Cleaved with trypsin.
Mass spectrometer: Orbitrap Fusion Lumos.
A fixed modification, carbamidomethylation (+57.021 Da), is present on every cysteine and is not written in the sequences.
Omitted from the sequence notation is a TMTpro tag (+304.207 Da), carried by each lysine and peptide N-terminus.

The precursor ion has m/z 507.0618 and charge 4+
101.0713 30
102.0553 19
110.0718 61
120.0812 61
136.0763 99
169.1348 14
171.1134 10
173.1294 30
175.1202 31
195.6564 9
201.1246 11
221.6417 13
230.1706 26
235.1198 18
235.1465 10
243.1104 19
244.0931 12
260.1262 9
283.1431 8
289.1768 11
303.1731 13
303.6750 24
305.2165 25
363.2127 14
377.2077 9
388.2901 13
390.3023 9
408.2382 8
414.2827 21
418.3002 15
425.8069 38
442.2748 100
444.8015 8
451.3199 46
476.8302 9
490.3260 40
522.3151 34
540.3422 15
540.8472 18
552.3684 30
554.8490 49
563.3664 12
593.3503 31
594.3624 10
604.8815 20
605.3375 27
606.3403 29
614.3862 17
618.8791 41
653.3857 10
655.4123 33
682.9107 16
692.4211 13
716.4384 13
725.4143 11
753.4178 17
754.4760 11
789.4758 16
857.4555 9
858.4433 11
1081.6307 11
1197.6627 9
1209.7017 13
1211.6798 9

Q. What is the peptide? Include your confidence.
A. IKEEQPVAPHLR
Confidence in the match: very high, 99%

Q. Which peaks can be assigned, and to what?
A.
ion	m/z
immonium Q	101.0713
immonium E	102.0553
immonium H	110.0718
y(1)	175.1202
tag ion	305.2165
a(1)	390.3023
y(3)-NH3	408.2382
b(1)	418.3002
b(2)++	425.8069
b(3)++	490.3260
y(4)	522.3151
b(4)++	554.8490
y(5)	593.3503
b(5)++	618.8791
y(6)	692.4211
y(7)	789.4758